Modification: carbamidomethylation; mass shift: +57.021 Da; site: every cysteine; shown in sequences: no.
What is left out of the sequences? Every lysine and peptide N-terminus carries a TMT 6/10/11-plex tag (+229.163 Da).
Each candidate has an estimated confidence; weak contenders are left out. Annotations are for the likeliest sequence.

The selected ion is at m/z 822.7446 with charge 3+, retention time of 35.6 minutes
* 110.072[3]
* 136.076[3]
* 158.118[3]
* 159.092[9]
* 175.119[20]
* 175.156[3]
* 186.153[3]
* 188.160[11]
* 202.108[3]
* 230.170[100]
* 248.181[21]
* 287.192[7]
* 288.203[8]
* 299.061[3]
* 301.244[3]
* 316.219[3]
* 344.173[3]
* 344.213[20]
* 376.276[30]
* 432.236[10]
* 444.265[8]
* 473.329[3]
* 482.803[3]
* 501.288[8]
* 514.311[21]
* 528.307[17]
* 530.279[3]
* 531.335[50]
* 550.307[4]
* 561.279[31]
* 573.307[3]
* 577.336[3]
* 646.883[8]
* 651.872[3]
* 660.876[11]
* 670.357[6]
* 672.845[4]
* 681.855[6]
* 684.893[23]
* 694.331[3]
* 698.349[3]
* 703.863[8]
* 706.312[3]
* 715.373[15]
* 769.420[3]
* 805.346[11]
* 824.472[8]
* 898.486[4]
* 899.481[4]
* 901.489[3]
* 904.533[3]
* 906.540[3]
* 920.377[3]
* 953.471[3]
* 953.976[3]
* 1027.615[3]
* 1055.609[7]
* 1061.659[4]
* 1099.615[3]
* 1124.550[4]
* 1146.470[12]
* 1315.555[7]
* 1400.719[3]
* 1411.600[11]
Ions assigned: {"175.119": "y_1", "432.236": "y_3", "561.279": "y_4", "805.346": "y_6", "920.377": "y_7", "1146.470": "y_9", "706.312": "y_12(2+)", "287.192": "b_1", "344.213": "b_2", "698.349": "b_5", "1055.609": "b_6", "528.307": "b_6(2+)", "660.876": "b_9(2+)", "953.471": "b_14(2+)", "344.173": "y_2-17", "651.872": "b_9-18(2+)", "316.219": "a_2", "670.357": "a_5", "1027.615": "a_6", "159.092": "imm(W)", "230.170": "whole tag", "953.976": "b_14(2+) iso1"}
Rank 1: GGPPCKPPAPEDEDEAWR - 99%
Share of listed intensity explained: 47%
Bond coverage: 10 of 17
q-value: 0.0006
Protein: Protein PRRC2A (Prrc2a, Q7TSC1)
Precursor neutral mass: 2465.212 Da
Residues whose order the peaks leave open: P3-C5, P7-A9, P10-E11, E13-D14, A16-W17

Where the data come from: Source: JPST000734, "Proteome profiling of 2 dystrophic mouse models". The specimen is from Mus musculus. Experimental condition: strain: C57BL/6 background; material: tibialis anterior muscle; health: mixed: healthy and Duchenne muscular dystrophy models; time: 16 weeks of age; multiplexed genotypes: wild type, mdx, mdx52 (3 mice each); fraction: IEF fraction 38. Proteolysis: trypsin. The peptide ions were fragmented by HCD; the mass spectrometer was Q Exactive.